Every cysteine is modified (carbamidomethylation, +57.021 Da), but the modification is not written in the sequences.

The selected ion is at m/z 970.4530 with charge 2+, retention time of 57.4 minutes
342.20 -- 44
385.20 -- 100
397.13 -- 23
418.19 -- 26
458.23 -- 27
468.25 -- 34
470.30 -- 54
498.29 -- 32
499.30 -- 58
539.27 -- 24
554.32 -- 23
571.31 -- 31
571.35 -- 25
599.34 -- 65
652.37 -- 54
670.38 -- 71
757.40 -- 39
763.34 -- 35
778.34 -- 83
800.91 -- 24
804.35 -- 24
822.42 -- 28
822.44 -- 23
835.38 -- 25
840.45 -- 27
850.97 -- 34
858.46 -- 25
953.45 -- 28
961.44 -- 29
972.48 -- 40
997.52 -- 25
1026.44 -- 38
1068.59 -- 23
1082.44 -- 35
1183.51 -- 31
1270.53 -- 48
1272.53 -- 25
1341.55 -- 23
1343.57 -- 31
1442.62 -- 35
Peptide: GDVLITASTGMMTEAEGEK - 0.90
Modifications: none | Monoisotopic mass: 1938.8914 Da | Error: +0.0 ppm | Share of listed intensity explained: 55% | Bonds covered: 7 of 18 | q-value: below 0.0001 | Protein: Calpain-7 (CAPN7, Q9Y6W3) | Protein positions: 433-451 | Species: Homo sapiens | Precursor neutral mass: 1938.891 Da | Stretches of unproven order: G1-L4, G10-M12, T13-K19
Peak identities: b4+ 385.20; y15++ 778.34; b7+ 670.38; b6+ 599.34; b7-H2O+ 652.37; a5+ 470.30; y12+ 1270.53; b8+ 757.40; y10+ 1082.44; y14+ 1442.62; y7+ 763.34; b5+ 498.29; y11+ 1183.51; precursor-H2O++ 961.44; b9-H2O+ 840.45; a6+ 571.35; b9+ 858.46; y13+ 1341.55

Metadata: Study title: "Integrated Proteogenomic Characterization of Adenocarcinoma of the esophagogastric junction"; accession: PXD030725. The material is from Homo sapiens. Conditions of this sample: material: esophagogastric junction tissue. The proteins had been digested by trypsin. Run on autoflex.